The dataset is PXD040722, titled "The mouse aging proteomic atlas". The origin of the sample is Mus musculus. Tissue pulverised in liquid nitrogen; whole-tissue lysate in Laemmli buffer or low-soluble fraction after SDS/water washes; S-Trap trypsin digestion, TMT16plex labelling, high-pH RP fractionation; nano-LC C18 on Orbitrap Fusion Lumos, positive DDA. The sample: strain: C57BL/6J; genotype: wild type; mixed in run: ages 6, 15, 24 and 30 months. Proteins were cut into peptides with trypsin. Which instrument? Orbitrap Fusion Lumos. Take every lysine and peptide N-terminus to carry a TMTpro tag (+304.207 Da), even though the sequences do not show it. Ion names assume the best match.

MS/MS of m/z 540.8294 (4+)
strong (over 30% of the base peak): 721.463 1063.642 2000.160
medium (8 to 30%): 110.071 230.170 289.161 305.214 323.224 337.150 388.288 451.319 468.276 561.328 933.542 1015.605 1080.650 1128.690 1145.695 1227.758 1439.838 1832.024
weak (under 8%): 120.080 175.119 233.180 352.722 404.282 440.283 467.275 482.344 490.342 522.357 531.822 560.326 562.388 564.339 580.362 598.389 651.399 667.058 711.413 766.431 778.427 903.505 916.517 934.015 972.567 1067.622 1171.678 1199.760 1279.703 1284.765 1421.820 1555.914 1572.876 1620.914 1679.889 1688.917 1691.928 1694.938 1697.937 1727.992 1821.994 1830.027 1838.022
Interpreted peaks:
* 721.463 = y3
* 1439.838 = b7
* 451.319 = y1
* 1015.605 = b3
* 305.214 = tag ion
* 1227.758 = b5
* 1128.690 = b4
* 1080.650 = precursor^2
* 1145.695 = y7
* 933.542 = y5
* 468.276 = b1
* 1421.820 = b7-H2O
* 352.722 = y3-NH3^2
* 1199.760 = a5
* 440.283 = a1
* 467.275 = y5^2
* 916.517 = y5-NH3
* 711.413 = b7-H2O^2
Sequence: YKDLVPDNRK
ID confidence: almost certain
Other candidates: none in contention
Mods: only the fixed ones | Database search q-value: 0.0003 | Source protein: RNA transcription, translation and transport factor protein (RTRAF, Q9CQE8) | Position in protein: 99-108 | Protein's organism: Mus musculus | Measured neutral mass: 2159.288 Da